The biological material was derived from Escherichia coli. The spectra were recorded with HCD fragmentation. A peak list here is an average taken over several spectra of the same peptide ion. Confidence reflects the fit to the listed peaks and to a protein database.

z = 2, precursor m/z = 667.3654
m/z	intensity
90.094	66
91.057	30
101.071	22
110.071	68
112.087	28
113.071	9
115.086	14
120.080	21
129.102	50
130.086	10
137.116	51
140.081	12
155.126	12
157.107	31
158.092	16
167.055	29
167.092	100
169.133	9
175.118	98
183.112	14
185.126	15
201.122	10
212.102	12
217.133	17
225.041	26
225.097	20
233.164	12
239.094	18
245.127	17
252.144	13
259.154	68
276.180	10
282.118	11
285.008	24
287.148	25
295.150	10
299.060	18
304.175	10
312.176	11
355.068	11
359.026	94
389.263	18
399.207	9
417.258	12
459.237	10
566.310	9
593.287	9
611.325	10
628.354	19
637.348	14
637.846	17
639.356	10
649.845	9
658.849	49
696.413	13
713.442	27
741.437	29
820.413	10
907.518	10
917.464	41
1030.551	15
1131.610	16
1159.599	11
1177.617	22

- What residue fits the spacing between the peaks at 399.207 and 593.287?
  The gap comes to 194.080. The residue that fits is histidine (H) with carbamidomethylation, residue mass 194.080.

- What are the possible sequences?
  RFLPNLH[+57.0215]SHR
ID confidence: near certain

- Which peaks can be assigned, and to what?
  m/z 175.118: y1
m/z 110.071: imm(H)
m/z 658.849: p-NH3²⁺
m/z 917.464: y7
m/z 157.107: y1-H2O
m/z 741.437: b6
m/z 112.087: imm(R-NH3)
m/z 713.442: a6
m/z 287.148: b2-NH3
m/z 1177.617: y9
m/z 120.080: imm(F)
m/z 628.354: b5
m/z 389.263: a3
m/z 158.092: y1-NH3
m/z 1131.610: a9
m/z 1030.551: y8
m/z 417.258: b3
m/z 1159.599: b9
m/z 312.176: y2
m/z 295.150: y2-NH3
m/z 459.237: y7²⁺
m/z 304.175: b2
m/z 611.325: b5-NH3
m/z 820.413: y6
m/z 276.180: a2
m/z 593.287: y4
m/z 399.207: y3